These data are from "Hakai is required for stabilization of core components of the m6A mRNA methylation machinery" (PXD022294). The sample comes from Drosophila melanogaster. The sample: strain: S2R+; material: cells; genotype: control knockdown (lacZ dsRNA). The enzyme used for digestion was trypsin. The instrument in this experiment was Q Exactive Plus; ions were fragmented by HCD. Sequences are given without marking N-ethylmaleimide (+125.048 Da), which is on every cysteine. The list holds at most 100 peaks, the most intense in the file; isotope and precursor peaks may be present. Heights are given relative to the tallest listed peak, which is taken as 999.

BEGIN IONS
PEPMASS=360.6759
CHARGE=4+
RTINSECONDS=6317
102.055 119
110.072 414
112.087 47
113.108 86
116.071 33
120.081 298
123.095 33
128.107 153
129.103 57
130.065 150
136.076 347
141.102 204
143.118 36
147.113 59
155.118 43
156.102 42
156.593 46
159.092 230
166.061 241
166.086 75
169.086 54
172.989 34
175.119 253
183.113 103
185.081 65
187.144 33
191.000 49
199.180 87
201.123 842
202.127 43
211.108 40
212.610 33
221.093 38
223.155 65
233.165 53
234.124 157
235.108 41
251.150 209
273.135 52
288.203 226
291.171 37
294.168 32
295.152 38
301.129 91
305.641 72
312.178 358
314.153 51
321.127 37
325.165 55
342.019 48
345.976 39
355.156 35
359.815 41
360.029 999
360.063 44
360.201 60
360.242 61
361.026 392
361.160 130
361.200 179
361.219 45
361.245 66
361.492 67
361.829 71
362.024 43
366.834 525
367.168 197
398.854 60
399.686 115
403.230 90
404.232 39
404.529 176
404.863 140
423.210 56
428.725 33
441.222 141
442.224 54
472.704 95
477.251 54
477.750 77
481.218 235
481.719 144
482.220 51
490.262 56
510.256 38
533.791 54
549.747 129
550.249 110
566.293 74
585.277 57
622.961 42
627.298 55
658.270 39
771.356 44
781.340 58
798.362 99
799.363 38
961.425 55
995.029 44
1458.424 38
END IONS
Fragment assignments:
102.055 imm. E
110.072 imm. H
112.087 imm. R-NH3
136.076 imm. Y
156.593 y2++
159.092 imm. W
175.119 y1
201.123 a2
202.127 a2 isotope
211.108 b2-H2O
221.093 int. YG
223.155 int. IH-CO
251.150 int. IH
273.135 int. HY-CO
294.168 y2-H2O
295.152 y2-NH3
301.129 int. HY
305.641 y4-NH3++
312.178 y2
314.153 y4++
366.834 y8+++
367.168 y8+++ isotope
399.686 y6++
404.529 y9+++
404.863 y9+++ isotope
423.210 y3-H2O
441.222 y3
442.224 y3 isotope
472.704 y7-NH3++
481.218 y7++
481.719 y7++ isotope
482.220 y7++ 2nd isotope
549.747 y8++
550.249 y8++ isotope
627.298 y4
781.340 y6-NH3
798.362 y6
799.363 y6 isotope
961.425 y7
Match: DLIHYGNWEHR
Match confidence: confident
PTMs: none | Chemical formula: C65H90N20O18 | Monoisotopic mass: 1438.6742 Da | Matched intensity: 51% | Bonds covered: 8 of 10 | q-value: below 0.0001 | Precursor neutral mass: 1438.674 Da